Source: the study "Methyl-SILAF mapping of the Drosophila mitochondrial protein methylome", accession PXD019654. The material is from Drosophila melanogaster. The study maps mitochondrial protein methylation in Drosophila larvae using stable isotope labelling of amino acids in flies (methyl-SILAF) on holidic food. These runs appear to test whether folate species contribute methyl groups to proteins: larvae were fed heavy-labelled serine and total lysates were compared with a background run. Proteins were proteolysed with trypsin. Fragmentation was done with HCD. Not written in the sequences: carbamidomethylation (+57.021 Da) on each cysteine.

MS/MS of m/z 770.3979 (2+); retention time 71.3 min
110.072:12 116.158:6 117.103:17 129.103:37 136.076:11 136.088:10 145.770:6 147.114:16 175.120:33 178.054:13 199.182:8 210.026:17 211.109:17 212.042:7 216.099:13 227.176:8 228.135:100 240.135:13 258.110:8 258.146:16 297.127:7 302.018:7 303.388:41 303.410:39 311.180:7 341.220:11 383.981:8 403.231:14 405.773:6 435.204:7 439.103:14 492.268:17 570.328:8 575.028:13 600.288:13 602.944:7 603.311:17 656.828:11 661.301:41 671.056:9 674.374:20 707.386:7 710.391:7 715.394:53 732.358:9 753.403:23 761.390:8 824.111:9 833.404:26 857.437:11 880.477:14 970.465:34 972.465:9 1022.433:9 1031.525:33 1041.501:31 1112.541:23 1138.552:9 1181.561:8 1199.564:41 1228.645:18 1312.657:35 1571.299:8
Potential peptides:
  VQISAAHTEAEIDR - confident
Elemental formula: C64H106N20O24
Precursor mass error: +8.0 ppm
Explained intensity: 41%
Cleavages seen: 10 of 13
Measured neutral mass: 1538.781 Da
Peak identities: b2 (228.14) | y11 (1199.56) | y12 (1312.66) | y8 (970.47) | y1 (175.12) | y9 (1041.50) | y7 (833.40) | y10 (1112.54) | y5 (603.31) | b2-NH3 (211.11) | y3 (403.23) | y11^2 (600.29) | imm(H) (110.07) | b3 (341.22) | y12^2 (656.83) | y6 (732.36) | parent-H2O^2 (761.39) | b6 (570.33) | y11-H2O (1181.56) | b7 (707.39)